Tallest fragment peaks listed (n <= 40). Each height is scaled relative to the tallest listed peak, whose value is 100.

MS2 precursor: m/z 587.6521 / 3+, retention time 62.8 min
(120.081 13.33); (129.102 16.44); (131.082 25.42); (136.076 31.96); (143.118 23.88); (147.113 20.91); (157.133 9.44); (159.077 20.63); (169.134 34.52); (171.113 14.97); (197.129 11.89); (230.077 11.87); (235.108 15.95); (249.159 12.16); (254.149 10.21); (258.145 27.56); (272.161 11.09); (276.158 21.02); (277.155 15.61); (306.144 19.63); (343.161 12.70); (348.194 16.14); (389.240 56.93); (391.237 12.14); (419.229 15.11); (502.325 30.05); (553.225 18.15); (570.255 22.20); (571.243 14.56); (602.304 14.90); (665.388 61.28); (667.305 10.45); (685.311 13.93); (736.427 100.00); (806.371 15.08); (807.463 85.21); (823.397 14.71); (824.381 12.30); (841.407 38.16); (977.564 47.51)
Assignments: y1-H2O 129.10, a2 131.08, Y immonium 136.08, internal GL-CO 143.12, y1 147.11, b2 159.08, internal PV-CO 169.13, internal GL 171.11, internal PV 197.13, internal ND 230.08, internal AY 235.11, internal YI-CO 249.16, b3-H2O 254.15, y2-H2O 258.15, b3 272.16, y2 276.16, internal YI 277.16, internal AAY 306.14, internal LND 343.16, internal AYI 348.19, y3 389.24, internal LAAY 419.23, y4 502.33, b6-H2O 570.26, y5 665.39, b7-H2O 667.31, b7 685.31, y6 736.43, y7 807.46, b9-H2O 823.40, b9-NH3 824.38, b9 841.41, y9 977.56
Putative peptide: SALNDSPVGLAAYILEK, high, 99%
Modifications: none | Bond coverage: 12 of 16 | Protein match: Epoxide hydrolase 1 (EPHX1, P07099) | Species: Homo sapiens | Observed mass: 1759.934 Da

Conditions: The sample comes from Homo sapiens. The spectra were recorded with HCD fragmentation.